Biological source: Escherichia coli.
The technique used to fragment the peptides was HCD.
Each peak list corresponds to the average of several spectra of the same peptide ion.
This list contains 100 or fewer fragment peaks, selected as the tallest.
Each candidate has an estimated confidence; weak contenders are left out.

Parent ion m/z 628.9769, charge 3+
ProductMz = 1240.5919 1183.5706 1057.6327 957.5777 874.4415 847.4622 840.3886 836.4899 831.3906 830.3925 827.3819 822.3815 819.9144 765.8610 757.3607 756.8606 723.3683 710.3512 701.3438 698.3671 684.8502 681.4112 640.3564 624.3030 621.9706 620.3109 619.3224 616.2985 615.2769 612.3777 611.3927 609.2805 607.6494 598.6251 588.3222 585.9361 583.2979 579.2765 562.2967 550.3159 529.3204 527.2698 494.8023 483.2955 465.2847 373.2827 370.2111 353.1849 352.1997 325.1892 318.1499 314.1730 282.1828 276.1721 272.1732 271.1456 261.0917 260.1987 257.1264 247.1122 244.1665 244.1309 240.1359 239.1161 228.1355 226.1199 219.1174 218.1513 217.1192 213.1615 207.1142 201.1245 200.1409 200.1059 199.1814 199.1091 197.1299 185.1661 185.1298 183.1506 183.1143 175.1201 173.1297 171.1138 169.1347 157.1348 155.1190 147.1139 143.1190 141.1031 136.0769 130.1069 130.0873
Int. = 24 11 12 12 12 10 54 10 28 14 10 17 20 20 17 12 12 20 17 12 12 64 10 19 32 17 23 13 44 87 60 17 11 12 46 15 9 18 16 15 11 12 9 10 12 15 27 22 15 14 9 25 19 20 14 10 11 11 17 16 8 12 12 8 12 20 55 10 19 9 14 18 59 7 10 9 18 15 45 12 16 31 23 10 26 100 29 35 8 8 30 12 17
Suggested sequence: M[Oxidation]VAAQKGPTDFVENYAK 0.99
Formula: C83H129N21O27S | Calculated mass: 1883.9087 Da | Intensity explained: 23% | Protein's organism: Escherichia coli | Stretches of unproven order: M1-V2, A4-Q5, P8-F11, E13-Y15
Matched peaks: 147.1139 y1 +K, 218.1513 y2 +A, 624.3030 y5 +ENY, 723.3683 y6 +V, 1183.5706 y10, 1240.5919 y11 +G, 684.8502 y12²⁺ +K, 819.9144 y15²⁺ +AAQ, 247.1122 b2 +M[Oxidation]V, 318.1499 b3 +A, 130.0873 y1-NH3, 200.1409 y2-H2O, 201.1245 y2-NH3, 353.1849 y6-H2O²⁺, 183.1143 b2-CH4SO, 325.1892 b4-CH4SO, 314.1730 b6-H2O²⁺, 219.1174 a2, 607.6494 precursor-CH4SO³⁺, 136.0769 imm. Y